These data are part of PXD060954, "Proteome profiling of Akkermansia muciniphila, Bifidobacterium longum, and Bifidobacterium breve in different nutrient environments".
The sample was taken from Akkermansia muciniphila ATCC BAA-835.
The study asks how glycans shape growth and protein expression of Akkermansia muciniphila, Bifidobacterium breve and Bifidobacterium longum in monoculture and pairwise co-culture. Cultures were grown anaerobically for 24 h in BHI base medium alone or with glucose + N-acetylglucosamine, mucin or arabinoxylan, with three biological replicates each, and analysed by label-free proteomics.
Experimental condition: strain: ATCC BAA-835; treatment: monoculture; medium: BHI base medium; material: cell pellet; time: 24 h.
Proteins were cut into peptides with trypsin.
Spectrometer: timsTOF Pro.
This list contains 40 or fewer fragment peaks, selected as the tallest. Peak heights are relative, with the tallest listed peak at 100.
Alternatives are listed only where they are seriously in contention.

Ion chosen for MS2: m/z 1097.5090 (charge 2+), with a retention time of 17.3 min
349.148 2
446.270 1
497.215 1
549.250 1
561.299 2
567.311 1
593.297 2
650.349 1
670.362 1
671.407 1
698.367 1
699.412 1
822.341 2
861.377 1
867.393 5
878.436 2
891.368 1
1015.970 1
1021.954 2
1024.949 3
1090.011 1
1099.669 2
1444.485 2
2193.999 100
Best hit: YNAIVHFDDC[Carbamidomethyl]HATGFLGEK
Conf.: very likely, 90%
Close rivals: none close
PTMs: carbamidomethylation on C10; Formula: C98H140N26O30S; Precursor error: +3.9 ppm; Intensity explained: 78%; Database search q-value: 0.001; Protein's organism: Akkermansia muciniphila
Peak identities:
ion	m/z
b3+	349.148
b5+	561.299
y6+	650.349
a6+	670.362
b6+	698.367
y18++	1015.970
p+	2193.999